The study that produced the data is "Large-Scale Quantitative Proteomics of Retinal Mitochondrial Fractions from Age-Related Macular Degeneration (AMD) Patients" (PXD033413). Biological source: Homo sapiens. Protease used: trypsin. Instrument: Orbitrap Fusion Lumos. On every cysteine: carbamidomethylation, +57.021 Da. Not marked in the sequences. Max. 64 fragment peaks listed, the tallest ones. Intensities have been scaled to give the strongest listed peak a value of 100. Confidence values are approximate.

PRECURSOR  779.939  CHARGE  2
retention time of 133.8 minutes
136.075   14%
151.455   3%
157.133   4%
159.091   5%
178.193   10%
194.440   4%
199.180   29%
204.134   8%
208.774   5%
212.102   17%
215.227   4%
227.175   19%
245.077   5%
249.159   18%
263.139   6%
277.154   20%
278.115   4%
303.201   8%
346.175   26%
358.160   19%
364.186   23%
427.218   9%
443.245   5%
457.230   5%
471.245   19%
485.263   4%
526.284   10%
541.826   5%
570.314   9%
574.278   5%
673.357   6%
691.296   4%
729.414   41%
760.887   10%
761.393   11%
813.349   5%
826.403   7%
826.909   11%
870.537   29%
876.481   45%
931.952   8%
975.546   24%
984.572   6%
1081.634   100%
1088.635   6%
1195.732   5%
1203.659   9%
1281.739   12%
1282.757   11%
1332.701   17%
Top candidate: ILEDLVFPSEIVGK - very high, 99%
Mods: none | Elemental formula: C73H119N15O22 | Source protein: Small ribosomal subunit protein eS7 (RPS7, P62081) | Observed mass: 1557.863 Da
Interpreted peaks:
y8+: 876.48
y7+: 729.41
a2+: 199.18
y9+: 975.55
b4+: 471.25
b2+: 227.18
int LED: 358.16
y12+: 1332.70
int PSEIV: 526.28
y11+: 1203.66
int PSEI: 427.22
y2+: 204.13
y3+: 303.20
y10+: 1088.64
int EDLV: 457.23